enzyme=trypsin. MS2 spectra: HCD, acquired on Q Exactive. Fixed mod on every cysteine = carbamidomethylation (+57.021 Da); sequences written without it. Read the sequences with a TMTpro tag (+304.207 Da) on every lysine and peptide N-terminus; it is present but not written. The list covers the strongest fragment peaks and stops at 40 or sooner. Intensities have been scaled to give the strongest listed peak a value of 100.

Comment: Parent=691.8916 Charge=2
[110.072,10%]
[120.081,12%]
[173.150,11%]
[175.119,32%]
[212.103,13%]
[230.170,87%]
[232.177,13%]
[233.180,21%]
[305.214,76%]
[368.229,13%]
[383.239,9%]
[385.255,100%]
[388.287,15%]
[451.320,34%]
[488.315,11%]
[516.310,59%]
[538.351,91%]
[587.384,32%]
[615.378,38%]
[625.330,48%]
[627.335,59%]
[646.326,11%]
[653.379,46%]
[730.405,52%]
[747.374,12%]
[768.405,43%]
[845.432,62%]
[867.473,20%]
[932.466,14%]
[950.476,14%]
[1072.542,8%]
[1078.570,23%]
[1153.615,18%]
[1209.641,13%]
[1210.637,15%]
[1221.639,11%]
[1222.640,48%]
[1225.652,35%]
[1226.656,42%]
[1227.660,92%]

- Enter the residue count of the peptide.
  Length: 7 residues.

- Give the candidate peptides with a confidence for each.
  {"PNVDDSK": "98%"}

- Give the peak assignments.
  451.320 (y1 +K), 538.351 (y2 +S), 653.379 (y3 +D), 768.405 (y4 +D), 867.473 (y5 +V), 516.310 (b2 +PN), 615.378 (b3 +V), 730.405 (b4 +D), 845.432 (b5 +D), 932.466 (b6 +S), 488.315 (a2), 587.384 (a3), 305.214 (whole tag)

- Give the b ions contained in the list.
  b2, b3, b4, b5 and b6.

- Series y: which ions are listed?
  y1, y2, y3, y4 and y5.

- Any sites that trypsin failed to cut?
  It has none.